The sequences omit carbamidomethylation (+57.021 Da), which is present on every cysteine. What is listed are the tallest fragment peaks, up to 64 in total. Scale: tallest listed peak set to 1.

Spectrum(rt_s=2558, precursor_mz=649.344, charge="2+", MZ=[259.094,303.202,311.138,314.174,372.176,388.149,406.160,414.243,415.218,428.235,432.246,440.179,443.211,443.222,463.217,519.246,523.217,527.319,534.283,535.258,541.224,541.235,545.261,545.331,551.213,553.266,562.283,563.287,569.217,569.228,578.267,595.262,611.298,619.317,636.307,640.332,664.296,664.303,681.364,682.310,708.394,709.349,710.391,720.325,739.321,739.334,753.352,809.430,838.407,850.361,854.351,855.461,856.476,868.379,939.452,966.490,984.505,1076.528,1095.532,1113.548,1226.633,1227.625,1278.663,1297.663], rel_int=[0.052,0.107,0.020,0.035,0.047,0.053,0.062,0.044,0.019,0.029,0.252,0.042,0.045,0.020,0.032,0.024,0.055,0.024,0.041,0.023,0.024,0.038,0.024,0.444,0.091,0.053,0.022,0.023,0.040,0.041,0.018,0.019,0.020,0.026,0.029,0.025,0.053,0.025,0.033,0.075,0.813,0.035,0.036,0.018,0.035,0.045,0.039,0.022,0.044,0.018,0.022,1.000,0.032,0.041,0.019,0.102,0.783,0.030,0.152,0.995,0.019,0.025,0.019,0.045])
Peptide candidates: {"ALEEFYIEGVK": "almost certain, 99%"}
Mods: none
Theoretical neutral mass: 1296.6602 Da
Bonds covered: 8 of 10
Protein: Biotin carboxylase (accC, A0A3M7L812)
Position in protein: 404-414
Taxon: Chryseobacterium nematophagum
Measured neutral mass: 1296.673 Da
Order taken from the database: G9-K11
Assignments: int. EE (259.094); y3 (303.202); int. FY (311.138); b3 (314.174); int. LEE (372.176); int. EEF-18 (388.149); int. EEF (406.160); y4-17 (415.218); y7^2 (428.235); y4 (432.246); int. EFY (440.179); b4 (443.211); int. YIEG (463.217); int. LEEF (519.246); y5-18 (527.319); y5 (545.331); int. EFYI (553.266); int. EEFY (569.228); precursor-18^2 (640.332); y6 (708.394); b6 (753.352); y7 (855.461); y8-18 (966.490); y8 (984.505); y9-18 (1095.532); y9 (1113.548); y10 (1226.633); y10 iso1 (1227.625); precursor (1297.663)

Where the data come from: Sample organism: Chryseobacterium nematophagum. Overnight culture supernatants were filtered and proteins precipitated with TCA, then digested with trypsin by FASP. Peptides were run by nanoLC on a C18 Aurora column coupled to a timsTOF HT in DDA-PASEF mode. Protein digestion was performed with trypsin. The peptides were measured on timsTOF HT.